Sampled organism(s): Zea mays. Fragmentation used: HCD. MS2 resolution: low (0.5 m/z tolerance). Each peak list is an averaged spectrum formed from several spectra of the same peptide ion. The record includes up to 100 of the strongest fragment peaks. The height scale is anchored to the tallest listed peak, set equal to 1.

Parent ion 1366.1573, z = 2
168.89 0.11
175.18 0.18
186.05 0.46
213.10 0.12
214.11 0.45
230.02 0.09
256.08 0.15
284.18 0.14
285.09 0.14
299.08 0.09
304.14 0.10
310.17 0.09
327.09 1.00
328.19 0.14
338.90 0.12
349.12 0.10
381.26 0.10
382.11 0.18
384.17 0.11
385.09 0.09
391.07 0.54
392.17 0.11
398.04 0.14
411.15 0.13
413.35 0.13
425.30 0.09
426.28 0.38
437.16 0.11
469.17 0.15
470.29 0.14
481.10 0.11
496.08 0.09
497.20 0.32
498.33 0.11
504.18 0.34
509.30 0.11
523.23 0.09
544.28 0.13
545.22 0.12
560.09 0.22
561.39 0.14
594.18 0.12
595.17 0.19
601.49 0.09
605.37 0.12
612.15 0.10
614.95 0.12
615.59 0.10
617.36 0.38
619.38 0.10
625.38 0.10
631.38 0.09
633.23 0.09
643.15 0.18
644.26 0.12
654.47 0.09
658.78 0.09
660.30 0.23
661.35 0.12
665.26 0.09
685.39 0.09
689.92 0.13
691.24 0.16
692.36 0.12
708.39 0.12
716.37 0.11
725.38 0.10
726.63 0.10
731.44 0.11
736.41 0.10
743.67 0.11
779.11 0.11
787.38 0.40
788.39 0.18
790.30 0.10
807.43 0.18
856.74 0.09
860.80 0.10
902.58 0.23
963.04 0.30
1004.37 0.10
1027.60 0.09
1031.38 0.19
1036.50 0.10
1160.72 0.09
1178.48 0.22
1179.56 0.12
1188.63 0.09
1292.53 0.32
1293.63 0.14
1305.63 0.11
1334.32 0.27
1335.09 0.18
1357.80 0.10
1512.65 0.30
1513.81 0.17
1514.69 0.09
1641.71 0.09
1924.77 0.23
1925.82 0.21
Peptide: NVLVAYM[Oxidation]PWEGYNFEDAVLISER
Estimated probability: 99%
Matched intensity: 52%
Bond coverage: 18 of 22
Source protein: DNA-directed RNA polymerase subunit beta (rpoB, P16023)
Organism: Zea mays
Interpreted peaks: 175.18 [y1], 186.05 [a2], 214.11 [b2], 299.08 [a3], 304.14 [y2], 310.17 [b3-NH3], 327.09 [b3], 391.07 [y3], 392.17 [y3 13C], 426.28 [b4], 469.17 [a5], 497.20 [b5], 498.33 [b5 13C], 504.18 [y4], 617.36 [y5], 660.30 [b6], 661.35 [b6 13C], 716.37 [y6], 787.38 [y7], 788.39 [y7 13C], 790.30 [b7-NH3], 807.43 [b7], 963.04 [y16(2+)], 1031.38 [y9], 1036.50 [y17(2+)], 1178.48 [y10], 1179.56 [y10 13C], 1292.53 [y11], 1293.63 [y11 13C], 1512.65 [y13], 1513.81 [y13 13C], 1641.71 [y14], 1924.77 [y16], 1925.82 [y16 13C]